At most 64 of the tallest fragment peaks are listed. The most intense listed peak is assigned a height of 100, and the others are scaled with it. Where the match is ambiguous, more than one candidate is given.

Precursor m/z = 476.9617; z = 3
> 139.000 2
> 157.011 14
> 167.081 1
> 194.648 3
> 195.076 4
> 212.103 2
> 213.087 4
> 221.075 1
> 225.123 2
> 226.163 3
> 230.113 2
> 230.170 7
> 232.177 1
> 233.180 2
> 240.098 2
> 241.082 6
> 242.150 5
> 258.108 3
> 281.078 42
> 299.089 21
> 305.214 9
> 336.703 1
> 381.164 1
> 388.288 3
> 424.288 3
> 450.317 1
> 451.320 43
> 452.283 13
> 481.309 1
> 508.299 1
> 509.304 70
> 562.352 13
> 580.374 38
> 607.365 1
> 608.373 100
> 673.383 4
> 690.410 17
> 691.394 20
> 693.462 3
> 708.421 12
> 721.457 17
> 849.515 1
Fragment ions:
- y1 +K(tmtpro), 451.320
- y1(2+), 226.163
- y3 +QE, 708.421
- b1 +(tmtpro)-F, 452.283
- b2 +G, 509.304
- b3 +V, 608.373
- b4 +I, 721.457
- b5 +Q, 849.515
- y2-H2O, 562.352
- y3-H2O, 690.410
- y3-NH3, 691.394
- a1, 424.288
- a2, 481.309
- a4, 693.462
- int. QE-CO, 230.113
- int. QE-H2O, 240.098
- int. IQ, 242.150
- int. QE, 258.108
- cleaved tag, 305.214
Putative peptide: (tmtpro)-FGVIQEK(tmtpro)
Est. probability: 99%
Molecular formula: C54[13C]14H111N11[15N]4O17 | Monoisotopic mass: 1427.8633 Da | Bonds covered: 6 of 6 | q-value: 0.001 | Source protein: Very long-chain specific acyl-CoA dehydrogenase, mitochondrial (ACADVL, A0A9F2RBI8) | Species: Python bivittatus

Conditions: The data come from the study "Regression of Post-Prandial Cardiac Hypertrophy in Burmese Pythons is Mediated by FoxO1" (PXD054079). Organism: Python bivittatus. Sample conditions: material: heart ventricle tissue; mixed: pooled feeding timepoints (TMT multiplex). Enzymatic digestion was performed using trypsin. The data come from Q Exactive HF-X. The peak lists were processed by MaxQuant, which moves fragments of known charge to their 1+ m/z.